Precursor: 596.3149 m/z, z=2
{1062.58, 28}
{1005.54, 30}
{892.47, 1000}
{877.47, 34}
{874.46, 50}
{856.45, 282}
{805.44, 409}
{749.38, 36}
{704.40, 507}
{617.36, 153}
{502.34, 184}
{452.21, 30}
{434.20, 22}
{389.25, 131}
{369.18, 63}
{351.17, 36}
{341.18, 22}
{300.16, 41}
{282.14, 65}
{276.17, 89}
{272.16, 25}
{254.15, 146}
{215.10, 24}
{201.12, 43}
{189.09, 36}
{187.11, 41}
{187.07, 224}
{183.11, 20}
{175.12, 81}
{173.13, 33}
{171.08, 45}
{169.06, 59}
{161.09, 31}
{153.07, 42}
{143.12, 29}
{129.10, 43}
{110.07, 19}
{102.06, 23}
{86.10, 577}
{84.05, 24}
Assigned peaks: 175.12: y1, 276.17: y2, 389.25: y3, 502.34: y4, 617.36: y5, 704.40: y6, 805.44: y7, 892.47: y8, 1062.58: y10, 187.07: b2, 300.16: b3, 874.46: y8-H2O, 169.06: b2-H2O, 282.14: b3-H2O, 369.18: b4-H2O, 102.06: a1, 272.16: a3, 161.09: internal-ST-CO, 171.08: internal-ST-H2O, 173.13: internal-IS-CO, 183.11: internal-IS-H2O, 189.09: internal-ST, 201.12: internal-IS, 84.05: immonium E-H2O, 86.10: immonium L/I
Rank 1: EGISTSDIITR
Estimated probability: 0.99
PTMs: none
Matched intensity: 83%
Precursor neutral mass: 1190.615 Da

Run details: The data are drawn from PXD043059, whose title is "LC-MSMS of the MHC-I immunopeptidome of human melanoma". Sample species: Homo sapiens. Sample details: extract: MHC class I immunoprecipitated peptides. A protease was not used on the sample before the peptides were measured. MS instrument: orbitrap.